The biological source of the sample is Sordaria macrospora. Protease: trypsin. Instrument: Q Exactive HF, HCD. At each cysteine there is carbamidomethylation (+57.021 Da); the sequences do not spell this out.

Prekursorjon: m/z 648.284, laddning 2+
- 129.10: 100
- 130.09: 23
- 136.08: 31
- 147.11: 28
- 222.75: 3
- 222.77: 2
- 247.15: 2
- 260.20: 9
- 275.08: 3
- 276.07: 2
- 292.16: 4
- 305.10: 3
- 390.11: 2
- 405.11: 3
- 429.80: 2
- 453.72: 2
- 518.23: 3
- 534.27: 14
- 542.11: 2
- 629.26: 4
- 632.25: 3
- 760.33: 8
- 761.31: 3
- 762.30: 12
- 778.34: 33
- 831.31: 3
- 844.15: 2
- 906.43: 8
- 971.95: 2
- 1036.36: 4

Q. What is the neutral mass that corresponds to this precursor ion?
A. Evaluating 2 × (m/z − 1.00728) gives 1294.553 Da.

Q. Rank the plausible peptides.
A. [-17.0265]-QDYKEDCNLK, 0.99

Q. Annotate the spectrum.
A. y1-H2O (129.10); y1-NH3 (130.09); immonium Y (136.08); y1 (147.11); y2 (260.20); int(CN) (275.08); int(DC) (276.07); int(YK) (292.16); int(DCN) (390.11); int(EDC) (405.11); y7++ (453.72); b4 (518.23); y4 (534.27); b5-H2O (629.26); y6-H2O (760.33); y6-NH3 (761.31); b6 (762.30); y6 (778.34); y7 (906.43); b8 (1036.36)

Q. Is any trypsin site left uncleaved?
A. 1, namely after K4.

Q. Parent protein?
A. Proteasome subunit alpha type (SMACR_06967, A0A8S8ZLQ7), residues 177 to 186.

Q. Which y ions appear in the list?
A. y1, y2, y4, y6 and y7.